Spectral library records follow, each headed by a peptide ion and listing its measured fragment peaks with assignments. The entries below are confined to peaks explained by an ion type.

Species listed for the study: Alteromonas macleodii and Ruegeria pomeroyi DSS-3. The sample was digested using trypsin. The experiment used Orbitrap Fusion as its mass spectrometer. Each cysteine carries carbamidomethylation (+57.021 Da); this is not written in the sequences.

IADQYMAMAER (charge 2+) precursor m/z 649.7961
157.133   0.47 a2; 158.092   0.09 y1-NH3; 175.119   0.61 y1; 185.128   0.46 b2; 287.135   0.06 y2-NH3; 300.155   0.19 b3;
304.160   0.07 y2; 315.129   0.18 internal ADQ; 375.200   0.18 y3; 407.154   0.10 internal DQY; 428.215   0.06 b4; 478.193   0.10 internal ADQY;
491.220   0.11 y8-H2O++; 506.241   0.30 y4; 577.275   0.71 y5; 708.315   1.00 y6; 871.379   0.92 y7; 999.437   0.33 y8;
1097.440   0.07 y9-NH3; 1114.464   0.62 y9; 1185.498   0.40 y10
ID confidence: near certain